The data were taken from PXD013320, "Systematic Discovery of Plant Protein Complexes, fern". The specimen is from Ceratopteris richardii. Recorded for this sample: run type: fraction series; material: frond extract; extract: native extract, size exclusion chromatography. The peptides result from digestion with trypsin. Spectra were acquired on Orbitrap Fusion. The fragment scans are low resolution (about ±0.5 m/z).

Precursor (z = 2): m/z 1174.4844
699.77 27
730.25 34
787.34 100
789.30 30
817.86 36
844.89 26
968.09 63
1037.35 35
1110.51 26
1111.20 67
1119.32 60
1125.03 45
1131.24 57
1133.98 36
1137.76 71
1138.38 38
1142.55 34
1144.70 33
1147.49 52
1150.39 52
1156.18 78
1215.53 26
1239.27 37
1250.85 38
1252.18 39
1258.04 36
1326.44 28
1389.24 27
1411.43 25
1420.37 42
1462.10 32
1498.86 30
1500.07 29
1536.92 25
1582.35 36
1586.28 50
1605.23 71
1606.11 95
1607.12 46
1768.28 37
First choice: ESTVYYGQYM[Oxidation]C[Carbamidomethyl]YGPGAGTDGR
Confidence: high, 90%
Runners-up: none close
Elemental formula: C100H142N26O36S2
Calculated monoisotopic mass: 2346.9521 Da
Mass error: +0.9 ppm
Intensity explained: 16%
Bond coverage: 5 of 20
Taxon: Ceratopteris richardii
Order taken from the database: E1-Y5, G7-Q8, Y9-Y12, P14-R21
Peak assignments:
699.77 27 unknown
730.25 34 y8
787.34 100 y9
789.30 30 unknown
817.86 36 unknown
844.89 26 unknown
968.09 63 unknown
1037.35 35 unknown
1110.51 26 unknown
1111.20 67 unknown
1119.32 60 unknown
1125.03 45 unknown
1131.24 57 unknown
1133.98 36 unknown
1137.76 71 unknown
1138.38 38 unknown
1142.55 34 unknown
1144.70 33 unknown
1147.49 52 unknown
1150.39 52 unknown
1156.18 78 unknown
1215.53 26 unknown
1239.27 37 unknown
1250.85 38 unknown
1252.18 39 unknown
1258.04 36 unknown
1326.44 28 unknown
1389.24 27 unknown
1411.43 25 unknown
1420.37 42 y13
1462.10 32 unknown
1498.86 30 unknown
1500.07 29 unknown
1536.92 25 unknown
1582.35 36 unknown
1586.28 50 unknown
1605.23 71 y15
1606.11 95 unknown
1607.12 46 unknown
1768.28 37 y16